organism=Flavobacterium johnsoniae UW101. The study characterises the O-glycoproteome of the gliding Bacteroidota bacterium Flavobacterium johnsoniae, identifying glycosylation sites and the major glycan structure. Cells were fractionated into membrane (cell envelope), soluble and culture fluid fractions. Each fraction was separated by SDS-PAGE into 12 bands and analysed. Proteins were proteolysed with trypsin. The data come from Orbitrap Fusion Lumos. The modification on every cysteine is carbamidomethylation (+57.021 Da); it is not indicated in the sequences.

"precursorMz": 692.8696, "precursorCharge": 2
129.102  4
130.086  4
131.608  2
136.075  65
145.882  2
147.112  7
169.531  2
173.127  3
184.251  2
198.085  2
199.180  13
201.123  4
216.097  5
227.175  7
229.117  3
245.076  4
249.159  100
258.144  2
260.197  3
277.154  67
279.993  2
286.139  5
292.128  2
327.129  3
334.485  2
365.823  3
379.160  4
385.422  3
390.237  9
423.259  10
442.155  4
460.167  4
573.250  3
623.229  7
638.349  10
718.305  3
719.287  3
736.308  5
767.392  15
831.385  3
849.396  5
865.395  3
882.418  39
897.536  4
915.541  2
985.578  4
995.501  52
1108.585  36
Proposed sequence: YLILDESQYIK
Estimated confidence: secure
Lower-ranked matches: none
Monoisotopic mass: 1383.7286 Da | Share of listed intensity explained: 87% | Bonds covered: 8 of 10 | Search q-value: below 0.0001 | Protein match: Non-specific serine/threonine protein kinase (Fjoh_1760, A5FJ22) | Protein positions: 628-638 | Taxon: Flavobacterium johnsoniae | Neutral mass: 1383.725 Da | Order not shown by the fragments: Y1-L2, S7-Q8
Ions assigned:
129.102  4 = y1-H2O
130.086  4 = y1-NH3
131.608  2 = unknown
136.075  65 = Y immonium
145.882  2 = unknown
147.112  7 = y1
169.531  2 = unknown
173.127  3 = unknown
184.251  2 = unknown
198.085  2 = internal SQ-H2O
199.180  13 = internal LI-CO
201.123  4 = internal LD-CO
216.097  5 = internal SQ
227.175  7 = internal LI
229.117  3 = internal LD
245.076  4 = internal DE
249.159  100 = a2
258.144  2 = unknown
260.197  3 = y2
277.154  67 = b2
279.993  2 = unknown
286.139  5 = unknown
292.128  2 = internal QY
327.129  3 = unknown
334.485  2 = unknown
365.823  3 = unknown
379.160  4 = internal SQY
385.422  3 = unknown
390.237  9 = b3
423.259  10 = y3
442.155  4 = unknown
460.167  4 = internal DESQ
573.250  3 = unknown
623.229  7 = unknown
638.349  10 = y5
718.305  3 = unknown
719.287  3 = unknown
736.308  5 = unknown
767.392  15 = y6
831.385  3 = unknown
849.396  5 = unknown
865.395  3 = y7-NH3
882.418  39 = y7
897.536  4 = unknown
915.541  2 = unknown
985.578  4 = unknown
995.501  52 = y8
1108.585  36 = y9